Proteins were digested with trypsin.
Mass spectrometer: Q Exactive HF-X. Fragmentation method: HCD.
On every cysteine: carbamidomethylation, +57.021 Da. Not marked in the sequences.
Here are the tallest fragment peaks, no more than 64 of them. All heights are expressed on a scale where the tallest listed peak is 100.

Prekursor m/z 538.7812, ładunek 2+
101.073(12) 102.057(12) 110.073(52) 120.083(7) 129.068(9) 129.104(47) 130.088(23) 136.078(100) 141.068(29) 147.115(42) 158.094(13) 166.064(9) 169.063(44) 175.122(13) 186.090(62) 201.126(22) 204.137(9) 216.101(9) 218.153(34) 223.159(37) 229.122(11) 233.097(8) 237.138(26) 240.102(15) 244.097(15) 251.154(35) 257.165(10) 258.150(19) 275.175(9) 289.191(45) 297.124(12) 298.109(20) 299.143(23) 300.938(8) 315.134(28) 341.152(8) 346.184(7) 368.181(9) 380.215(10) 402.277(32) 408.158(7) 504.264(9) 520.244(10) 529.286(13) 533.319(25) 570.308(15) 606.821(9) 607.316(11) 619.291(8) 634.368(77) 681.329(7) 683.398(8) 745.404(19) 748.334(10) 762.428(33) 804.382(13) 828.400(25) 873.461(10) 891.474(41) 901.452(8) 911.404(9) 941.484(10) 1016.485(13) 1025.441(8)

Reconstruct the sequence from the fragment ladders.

At charge 2+, a precursor m/z of 538.7812 gives a neutral mass of 1075.548 Da.

In the y series, reading runs from the C-terminus and begins at water plus a proton (19.018):
y1 147.115: +128.097 = K
y2 218.153: +71.038 = A
y3 289.191: +71.038 = A
y4 402.277: +113.086 = L/I
y5 533.319: +131.042 = M
y6 634.368: +101.049 = T
y7 762.428: +128.060 = Q
y8 891.474: +129.046 = E
Last y ion to MH+: 185.08 = possibly A + N, or G + Q (order not shown)

The b ions, taken from the N-terminus, build up from a proton (1.007):
b2 186.090: +185.083 = possibly A + N, or G + Q (order not shown)
b3 315.134: +129.044 = E

From these steps alone: (185.083 Da)EQTMLAAK. Each L may be isoleucine.

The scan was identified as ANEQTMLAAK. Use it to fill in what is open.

AN weighs 185.080, for the gap of 185.083.
Its calculated mass is 1075.533 Da, and the precursor gives 1075.548.

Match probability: 99%
Annotation:
ion	m/z
imm Q	101.07
imm E	102.06
y1-H2O	129.10
y1-NH3	130.09
y1	147.12
a2	158.09
b2-NH3	169.06
b2	186.09
y2-NH3	201.13
int. NE-CO	216.10
y2	218.15
int. TM	233.10
int. NE	244.10
y3	289.19
b3-H2O	297.12
b3-NH3	298.11
b3	315.13
int. TML	346.18
y4	402.28
y5	533.32
y6	634.37
y7-NH3	745.40
y7	762.43
y8-H2O	873.46
y8	891.47
Probable co-eluting peptide: HLFYQDQK/2 at m/z 539.78, with b2 251.15, y2 275.18, y5 681.33, b6 804.38, y6 828.40, y7 941.48